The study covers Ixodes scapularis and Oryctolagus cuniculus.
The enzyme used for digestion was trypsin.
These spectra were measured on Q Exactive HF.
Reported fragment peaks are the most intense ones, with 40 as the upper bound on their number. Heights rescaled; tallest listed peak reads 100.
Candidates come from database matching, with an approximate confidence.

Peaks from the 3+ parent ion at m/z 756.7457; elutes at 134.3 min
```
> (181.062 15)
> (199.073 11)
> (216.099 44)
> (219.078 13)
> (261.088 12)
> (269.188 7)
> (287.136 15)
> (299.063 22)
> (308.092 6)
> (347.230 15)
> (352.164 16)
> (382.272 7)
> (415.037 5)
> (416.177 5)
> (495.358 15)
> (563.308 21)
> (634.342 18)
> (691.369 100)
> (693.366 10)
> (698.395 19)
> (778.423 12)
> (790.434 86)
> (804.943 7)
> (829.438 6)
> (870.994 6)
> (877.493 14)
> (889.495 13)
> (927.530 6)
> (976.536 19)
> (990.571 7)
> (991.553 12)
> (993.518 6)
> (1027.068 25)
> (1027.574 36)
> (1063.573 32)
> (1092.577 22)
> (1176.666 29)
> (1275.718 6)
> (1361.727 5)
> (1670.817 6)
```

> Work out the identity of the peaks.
{"y3": 347.230, "y5": 563.308, "y6": 634.342, "y7": 691.369, "y8": 790.434, "y9": 889.495, "y10": 976.536, "y11": 1063.573, "y12": 1176.666, "y13": 1275.718, "y19(2+)": 991.553, "y20(2+)": 1027.068, "b2": 216.099, "b3": 287.136, "b4": 416.177, "b9": 993.518, "b10": 1092.577, "y16-H2O(2+)": 804.943, "b2-NH3": 199.073, "b13-H2O": 1361.727, "VDH internal": 352.164, "y20(2+) iso1": 1027.574}

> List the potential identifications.
SQAELLVDHVISSVVGASESLK 99%

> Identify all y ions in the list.
y3, y5, y6, y7, y8, y9, y10, y11, y12, y13, y19 and y20.

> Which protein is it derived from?
Putative microtubule-associated protein futsch (A0A4D5RTC1, Ixodes scapularis), residues 831 to 852 (other genes whose proteins hold it: 1).